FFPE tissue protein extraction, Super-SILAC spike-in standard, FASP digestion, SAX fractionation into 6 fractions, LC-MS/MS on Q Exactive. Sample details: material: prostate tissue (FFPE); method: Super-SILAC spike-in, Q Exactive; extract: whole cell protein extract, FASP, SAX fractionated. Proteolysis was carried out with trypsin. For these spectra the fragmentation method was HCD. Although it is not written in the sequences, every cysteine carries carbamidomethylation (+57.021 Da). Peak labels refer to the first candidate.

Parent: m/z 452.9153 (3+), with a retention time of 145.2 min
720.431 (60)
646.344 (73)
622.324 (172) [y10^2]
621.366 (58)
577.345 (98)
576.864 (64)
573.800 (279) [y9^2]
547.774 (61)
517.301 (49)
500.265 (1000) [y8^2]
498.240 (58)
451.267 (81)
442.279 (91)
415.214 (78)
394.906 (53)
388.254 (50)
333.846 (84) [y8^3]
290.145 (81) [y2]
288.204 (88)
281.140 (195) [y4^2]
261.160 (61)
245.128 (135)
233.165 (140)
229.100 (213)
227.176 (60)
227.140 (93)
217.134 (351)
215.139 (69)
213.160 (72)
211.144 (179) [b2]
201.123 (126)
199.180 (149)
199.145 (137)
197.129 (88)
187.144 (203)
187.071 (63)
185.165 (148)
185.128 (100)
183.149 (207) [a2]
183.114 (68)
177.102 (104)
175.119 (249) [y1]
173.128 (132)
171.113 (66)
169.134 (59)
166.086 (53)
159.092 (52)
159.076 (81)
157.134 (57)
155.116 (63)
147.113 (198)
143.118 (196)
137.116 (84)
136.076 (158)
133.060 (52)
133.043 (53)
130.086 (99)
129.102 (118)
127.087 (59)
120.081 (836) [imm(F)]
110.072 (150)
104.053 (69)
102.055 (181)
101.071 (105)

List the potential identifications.
LPFPIIDDRN[+0.9840]R
P(correct): 99%